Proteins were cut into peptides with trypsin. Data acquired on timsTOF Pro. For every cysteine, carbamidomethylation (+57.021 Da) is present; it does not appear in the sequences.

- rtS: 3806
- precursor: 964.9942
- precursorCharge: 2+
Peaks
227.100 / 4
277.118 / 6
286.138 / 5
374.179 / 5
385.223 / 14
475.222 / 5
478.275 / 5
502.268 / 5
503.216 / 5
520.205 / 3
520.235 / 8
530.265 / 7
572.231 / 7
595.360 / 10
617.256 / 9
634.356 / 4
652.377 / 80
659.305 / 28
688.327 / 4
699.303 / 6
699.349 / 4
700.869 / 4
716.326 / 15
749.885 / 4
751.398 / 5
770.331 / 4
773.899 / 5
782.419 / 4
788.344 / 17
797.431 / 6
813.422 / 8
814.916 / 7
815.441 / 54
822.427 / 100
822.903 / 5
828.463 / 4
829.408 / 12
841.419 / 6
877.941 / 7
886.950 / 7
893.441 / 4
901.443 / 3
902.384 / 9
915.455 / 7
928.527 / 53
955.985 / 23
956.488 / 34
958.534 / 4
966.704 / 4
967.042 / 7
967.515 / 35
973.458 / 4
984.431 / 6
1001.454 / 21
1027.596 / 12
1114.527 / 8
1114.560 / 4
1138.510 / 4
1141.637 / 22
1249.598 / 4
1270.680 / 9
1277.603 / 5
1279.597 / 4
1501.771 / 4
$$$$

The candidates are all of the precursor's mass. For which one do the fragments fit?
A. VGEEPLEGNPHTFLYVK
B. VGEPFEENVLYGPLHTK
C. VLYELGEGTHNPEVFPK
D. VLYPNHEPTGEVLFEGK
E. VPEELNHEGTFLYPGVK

Best fit: B
Per candidate, the matched b and y ions number 4 for A, 21 for B, 2 for C, 1 for D and 1 for E.

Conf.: 99%
Matched peaks: y14++ 822.43 | y6 652.38 | y7 815.44 | y8 928.53 | precursor-NH3++ 956.49 | b6 659.31 | precursor-H2O++ 955.99 | y10 1141.64 | b9 1001.45 | b7 788.34 | internal PFEENV 716.33 | y3 385.22 | y9 1027.60 | y5 595.36 | y11 1270.68 | b8 902.38 | internal PFEEN 617.26 | b10 1114.53 | y14-H2O++ 813.42 | b5 530.27 | y15-H2O++ 877.94 | y15++ 886.95 | y16++ 915.46 | internal FE 277.12 | b15++ 841.42 | y7-H2O 797.43 | b9-NH3 984.43 | b3 286.14 | internal EPFE 503.22 | a5 502.27 | b11 1277.60 | y13++ 773.90 | b7-H2O 770.33 | a9 973.46 | internal FEEN 520.21